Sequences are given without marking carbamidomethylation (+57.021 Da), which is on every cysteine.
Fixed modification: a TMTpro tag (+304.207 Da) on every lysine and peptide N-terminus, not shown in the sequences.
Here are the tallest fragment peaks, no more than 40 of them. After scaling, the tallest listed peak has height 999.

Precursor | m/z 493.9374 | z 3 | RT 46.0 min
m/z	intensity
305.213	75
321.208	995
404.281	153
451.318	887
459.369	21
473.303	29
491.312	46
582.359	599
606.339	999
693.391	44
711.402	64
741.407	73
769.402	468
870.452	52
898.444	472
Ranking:
#1 VSDYEMK	almost certain, 99%
Chemical formula: C53[13C]14H108N10[15N]4O20S; Theoretical neutral mass: 1478.7936 Da; Explained intensity: 80%; Bond coverage: 6 of 6; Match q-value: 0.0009
Ion assignments: 305.213 is intact tag, 404.281 is b1+, 451.318 is y1+, 473.303 is b2-H2O+, 491.312 is b2+, 582.359 is y2+, 606.339 is b3+, 693.391 is y3-H2O+, 711.402 is y3+, 741.407 is a4+, 769.402 is b4+, 870.452 is a5+, 898.444 is b5+

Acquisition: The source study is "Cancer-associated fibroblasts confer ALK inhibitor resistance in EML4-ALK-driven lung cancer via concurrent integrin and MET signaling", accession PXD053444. The sample was prepared from Homo sapiens. Recorded for this sample: run type: fraction series; extract: whole proteome (no phospho-enrichment); tmt channels: vehicle (DMSO) or ALK inhibitor (AL1), monoculture or coculture with fibroblasts, 4 replicates each; fraction: 12. Digestion enzyme: trypsin. Measured on Q Exactive.